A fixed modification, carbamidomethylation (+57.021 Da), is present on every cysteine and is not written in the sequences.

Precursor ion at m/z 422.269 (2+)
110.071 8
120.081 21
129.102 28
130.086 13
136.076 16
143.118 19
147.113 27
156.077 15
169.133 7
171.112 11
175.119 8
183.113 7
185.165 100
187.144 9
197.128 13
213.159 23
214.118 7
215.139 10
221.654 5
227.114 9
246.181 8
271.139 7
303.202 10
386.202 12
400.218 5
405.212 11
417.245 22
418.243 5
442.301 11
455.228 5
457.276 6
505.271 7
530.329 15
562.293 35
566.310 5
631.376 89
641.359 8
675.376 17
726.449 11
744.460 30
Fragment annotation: 147.11 y(1), 744.46 y(7), 214.12 b(2), 129.10 y(1)-H2O, 130.09 y(1)-NH3, 442.30 y(4)-H2O, 221.65 y(4)-H2O++, 726.45 y(7)-H2O
ID: VNVAVTIK
Posterior probability: 0.75
Other possibilities: VIGGLEKK (confidence 0.05)
Another sequence also explains some of the peaks.
Measured neutral mass: 842.523 Da

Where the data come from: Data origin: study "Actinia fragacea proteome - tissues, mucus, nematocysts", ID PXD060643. The sample was obtained from Actinia fragacea. For digestion, trypsin was used. The data come from Q Exactive HF.